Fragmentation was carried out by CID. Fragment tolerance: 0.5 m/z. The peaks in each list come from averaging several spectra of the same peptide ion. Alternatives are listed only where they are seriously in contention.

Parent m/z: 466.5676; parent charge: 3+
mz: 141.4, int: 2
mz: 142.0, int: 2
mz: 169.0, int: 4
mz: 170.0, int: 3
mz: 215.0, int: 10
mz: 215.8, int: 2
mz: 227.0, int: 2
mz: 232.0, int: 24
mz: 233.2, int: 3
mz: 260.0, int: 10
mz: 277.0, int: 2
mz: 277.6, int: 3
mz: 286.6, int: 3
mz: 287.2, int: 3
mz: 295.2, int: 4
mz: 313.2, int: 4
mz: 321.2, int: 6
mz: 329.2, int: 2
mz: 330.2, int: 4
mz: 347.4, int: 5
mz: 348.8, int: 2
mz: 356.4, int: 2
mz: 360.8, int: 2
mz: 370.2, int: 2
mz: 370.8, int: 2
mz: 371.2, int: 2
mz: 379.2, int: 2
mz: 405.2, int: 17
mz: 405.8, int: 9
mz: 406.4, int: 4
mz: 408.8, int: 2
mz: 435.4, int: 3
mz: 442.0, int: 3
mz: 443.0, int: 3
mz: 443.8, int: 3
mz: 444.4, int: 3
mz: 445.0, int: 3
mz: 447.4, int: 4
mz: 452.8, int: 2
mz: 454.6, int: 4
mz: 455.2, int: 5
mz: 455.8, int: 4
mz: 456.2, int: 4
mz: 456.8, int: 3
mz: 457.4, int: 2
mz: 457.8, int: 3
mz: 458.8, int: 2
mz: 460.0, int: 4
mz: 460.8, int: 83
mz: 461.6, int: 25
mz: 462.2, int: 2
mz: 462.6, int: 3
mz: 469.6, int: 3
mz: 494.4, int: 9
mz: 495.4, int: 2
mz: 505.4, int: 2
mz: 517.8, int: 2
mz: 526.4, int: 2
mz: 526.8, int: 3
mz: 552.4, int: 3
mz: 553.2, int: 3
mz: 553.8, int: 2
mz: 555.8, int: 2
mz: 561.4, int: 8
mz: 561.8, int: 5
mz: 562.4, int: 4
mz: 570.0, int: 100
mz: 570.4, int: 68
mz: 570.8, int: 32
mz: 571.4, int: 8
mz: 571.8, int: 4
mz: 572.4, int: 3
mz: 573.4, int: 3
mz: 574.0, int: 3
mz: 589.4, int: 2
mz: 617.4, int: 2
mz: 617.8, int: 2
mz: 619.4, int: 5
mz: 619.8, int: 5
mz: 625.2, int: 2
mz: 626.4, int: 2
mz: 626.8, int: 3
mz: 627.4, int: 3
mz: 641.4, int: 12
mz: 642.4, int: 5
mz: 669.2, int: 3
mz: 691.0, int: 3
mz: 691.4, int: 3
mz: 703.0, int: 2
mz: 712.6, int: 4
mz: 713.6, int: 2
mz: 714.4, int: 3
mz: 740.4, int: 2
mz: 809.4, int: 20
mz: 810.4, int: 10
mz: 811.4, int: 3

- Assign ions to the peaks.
  y4 (494.4), y5 (641.4), y6 (712.6), y7 (809.4), y7(2+) (405.2), y10(2+) (570.0), b2 (260.0), b5 (589.4), parent-H2O(3+) (460.8), y4 iso1 (495.4), y5 iso1 (642.4), y6 iso1 (713.6), y7 iso1 (810.4)

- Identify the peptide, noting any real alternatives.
  1. C(cam)VSNKPAFFAEK	0.99